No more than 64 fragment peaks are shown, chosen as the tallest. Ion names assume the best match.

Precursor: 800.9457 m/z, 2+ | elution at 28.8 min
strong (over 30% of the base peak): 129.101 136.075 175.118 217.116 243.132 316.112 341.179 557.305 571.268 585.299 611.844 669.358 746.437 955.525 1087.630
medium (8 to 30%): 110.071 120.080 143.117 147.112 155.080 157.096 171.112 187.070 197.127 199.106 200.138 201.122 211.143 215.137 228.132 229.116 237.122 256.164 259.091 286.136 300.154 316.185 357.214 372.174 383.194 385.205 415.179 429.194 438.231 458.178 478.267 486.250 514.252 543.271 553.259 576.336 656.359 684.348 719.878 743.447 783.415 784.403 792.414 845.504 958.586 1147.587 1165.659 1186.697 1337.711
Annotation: [(147.112, "y1"), (576.336, "y5"), (746.437, "y7"), (845.504, "y8"), (958.586, "y9"), (1087.630, "y10"), (1186.697, "y11"), (157.096, "b2"), (286.136, "b3"), (415.179, "b4"), (514.252, "b5"), (200.138, "y2-H2O"), (201.122, "y2-NH3"), (129.101, "a2"), (486.250, "a5"), (792.414, "precursor-NH3^2+"), (316.112, "internal-GEE")]
Sequences that fit:
  VGEEVEIVGIKETAK [secure]
Modifications: none
Error: +3.1 ppm
Share of listed intensity explained: 25%
Backbone bonds with an ion: 9 of 14
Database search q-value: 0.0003
Order not shown by the fragments: V1-G2, G9-I10, K11-A14

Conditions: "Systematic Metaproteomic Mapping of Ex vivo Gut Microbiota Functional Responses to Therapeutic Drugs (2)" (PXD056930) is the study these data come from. Conditions of this sample: organism: human gut metagenome; material: feces (ex vivo cultured gut microbiota). Proteolysis was carried out with trypsin. Instrument: Orbitrap Exploris 480; fragmentation: HCD.